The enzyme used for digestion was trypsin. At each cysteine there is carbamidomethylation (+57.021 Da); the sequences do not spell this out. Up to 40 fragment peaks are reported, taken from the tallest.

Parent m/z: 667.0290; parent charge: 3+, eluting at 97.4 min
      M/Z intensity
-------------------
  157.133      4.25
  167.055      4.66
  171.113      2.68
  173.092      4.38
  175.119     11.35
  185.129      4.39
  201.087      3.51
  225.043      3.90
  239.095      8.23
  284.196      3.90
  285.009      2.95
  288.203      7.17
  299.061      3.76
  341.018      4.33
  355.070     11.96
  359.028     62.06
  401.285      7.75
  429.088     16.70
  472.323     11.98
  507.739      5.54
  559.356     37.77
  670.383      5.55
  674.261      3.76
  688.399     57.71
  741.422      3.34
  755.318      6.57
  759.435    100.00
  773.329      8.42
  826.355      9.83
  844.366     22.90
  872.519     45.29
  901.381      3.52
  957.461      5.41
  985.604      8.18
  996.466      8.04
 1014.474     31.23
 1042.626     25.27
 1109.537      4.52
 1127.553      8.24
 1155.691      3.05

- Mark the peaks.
  175.119 (y1 +R); 288.203 (y2 +L); 401.285 (y3 +L); 472.323 (y4 +A); 559.356 (y5 +S); 688.399 (y6 +E); 759.435 (y7 +A); 872.519 (y8 +L); 985.604 (y9 +L); 1042.626 (y10 +G); 173.092 (b2 +AT); 674.261 (b6); 773.329 (b7 +V); 844.366 (b8 +A); 957.461 (b9 +I); 1014.474 (b10 +G); 1127.553 (b11 +L); 670.383 (y6-H2O); 741.422 (y7-H2O); 755.318 (b7-H2O); 826.355 (b8-H2O); 996.466 (b10-H2O); 1109.537 (b11-H2O); 157.133 (int. AI-CO); 171.113 (int. VA); 185.129 (int. AI); 201.087 (int. AE); 284.196 (int. VAI)

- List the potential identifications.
  ATEQDEVAIGLLAESALLR - 99%

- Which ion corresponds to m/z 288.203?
  That's y2 at m/z 288.203, in other words the last 2 residues (LR), charge 1+.